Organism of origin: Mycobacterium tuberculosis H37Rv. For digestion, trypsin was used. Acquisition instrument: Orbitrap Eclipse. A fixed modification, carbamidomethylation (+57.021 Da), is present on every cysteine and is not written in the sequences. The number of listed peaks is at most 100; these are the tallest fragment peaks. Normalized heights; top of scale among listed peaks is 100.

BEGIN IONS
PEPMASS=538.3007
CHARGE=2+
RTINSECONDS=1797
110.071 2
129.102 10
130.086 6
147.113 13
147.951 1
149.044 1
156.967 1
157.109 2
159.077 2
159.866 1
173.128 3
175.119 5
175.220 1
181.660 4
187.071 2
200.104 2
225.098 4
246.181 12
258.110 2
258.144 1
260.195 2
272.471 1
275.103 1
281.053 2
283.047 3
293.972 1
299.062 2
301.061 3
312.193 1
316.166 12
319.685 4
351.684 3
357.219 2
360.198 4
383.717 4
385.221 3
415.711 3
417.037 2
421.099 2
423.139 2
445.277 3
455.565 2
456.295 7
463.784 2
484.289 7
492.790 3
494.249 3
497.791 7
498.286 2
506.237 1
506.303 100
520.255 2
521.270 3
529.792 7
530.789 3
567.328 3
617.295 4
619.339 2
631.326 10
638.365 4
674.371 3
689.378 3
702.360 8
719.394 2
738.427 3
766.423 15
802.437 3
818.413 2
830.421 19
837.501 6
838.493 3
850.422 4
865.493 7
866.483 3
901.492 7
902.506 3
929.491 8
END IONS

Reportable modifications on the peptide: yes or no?
Yes. The peptide carries the following: oxidation on M5.

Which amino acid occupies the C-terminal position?
K (lysine).

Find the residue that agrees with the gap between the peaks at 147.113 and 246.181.
A difference of 99.068 is observed; it matches valine (V), residue mass 99.068.

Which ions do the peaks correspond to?
506.30 p-CH4SO++; 830.42 b(7)+; 766.42 b(7)-CH4SO+; 147.11 y(1)+; 246.18 y(2)+; 316.17 b(5)++; 129.10 y(1)-H2O+; 631.33 b(5)+; 702.36 b(6)+; 929.49 b(8)+; 529.79 p-NH3++; 901.49 a(8)+; 456.30 a(4)+; 484.29 b(4)+; 865.49 b(8)-CH4SO+; 130.09 y(1)-NH3+; 638.37 b(6)-CH4SO+; 351.68 b(6)++; 674.37 a(6)+; 567.33 b(5)-CH4SO+; 385.22 b(3)+; 415.71 b(7)++; 445.28 y(4)+

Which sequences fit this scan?
#1 RVEVM[+15.9949]AQVK, 99%

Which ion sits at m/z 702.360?
Peak m/z 702.360 -> b(6)+: the first 6 residues (RVEVMA), charge 1+.

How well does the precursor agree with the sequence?
Calculated m/z: 538.3001; error: +1.2 ppm.

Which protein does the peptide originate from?
Polyphosphate kinase (ppk, P9WHV9), residues 679 to 687.

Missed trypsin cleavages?
1 (after R1).